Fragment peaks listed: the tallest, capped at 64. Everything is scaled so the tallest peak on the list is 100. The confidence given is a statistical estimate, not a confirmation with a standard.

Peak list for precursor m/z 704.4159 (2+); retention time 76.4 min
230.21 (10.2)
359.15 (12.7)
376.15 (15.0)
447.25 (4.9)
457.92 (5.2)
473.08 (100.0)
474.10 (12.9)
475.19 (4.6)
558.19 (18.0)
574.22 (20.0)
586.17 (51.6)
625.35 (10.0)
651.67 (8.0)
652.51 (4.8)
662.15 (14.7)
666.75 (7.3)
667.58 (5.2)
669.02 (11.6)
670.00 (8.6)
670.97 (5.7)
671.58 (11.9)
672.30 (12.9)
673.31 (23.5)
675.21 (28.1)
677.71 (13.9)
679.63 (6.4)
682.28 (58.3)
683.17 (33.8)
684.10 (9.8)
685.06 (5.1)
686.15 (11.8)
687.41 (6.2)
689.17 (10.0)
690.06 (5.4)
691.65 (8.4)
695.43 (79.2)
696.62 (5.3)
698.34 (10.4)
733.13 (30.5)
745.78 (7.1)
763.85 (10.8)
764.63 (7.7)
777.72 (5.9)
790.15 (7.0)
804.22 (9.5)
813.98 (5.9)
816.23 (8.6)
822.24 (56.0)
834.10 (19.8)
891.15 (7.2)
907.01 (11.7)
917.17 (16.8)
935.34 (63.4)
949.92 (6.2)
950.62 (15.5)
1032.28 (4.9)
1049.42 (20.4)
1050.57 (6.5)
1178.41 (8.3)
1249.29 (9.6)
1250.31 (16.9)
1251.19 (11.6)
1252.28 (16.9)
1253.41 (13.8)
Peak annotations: y1 +K[+229.1629] at 376.15, y3 +TP at 574.22, y4 +T at 675.21, y5 +F at 822.24, y7 +NI at 1049.42, b3 +[+229.1629]-ENI at 586.17, b4 +F at 733.13, b5 +T at 834.10, b7 +TP at 1032.28, y5-H2O at 804.22, b5-H2O at 816.23, a3 at 558.19, b1 or y1-NH3 at 359.15, b2 or y2 at 473.08, y6 or b6 at 935.34, precursor-H2O²⁺ at 695.43, y7+i at 1050.57
Best candidate: [+229.1629]-ENIFTTPK[+229.1629], 0.99
Modified residues: a TMT 6/10/11-plex tag on the N-terminus and a TMT 6/10/11-plex tag on K8
Precursor error: -0.2 ppm
Bond coverage: 5 of 7
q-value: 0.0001
Protein match: Alpha-N-acetylneuraminate alpha-2,8-sialyltransferase ST8SIA3 (St8sia3, Q64689)
Position in protein: 36-43
Measured neutral mass: 1406.817 Da
Order taken from the database: N2-I3, T6-P7

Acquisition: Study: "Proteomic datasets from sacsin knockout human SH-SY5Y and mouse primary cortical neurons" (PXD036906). The sample derives from Mus musculus. Cleaved with trypsin. Fragmentation technique: CID. Low-resolution MS/MS; allow 0.5 m/z on fragment masses.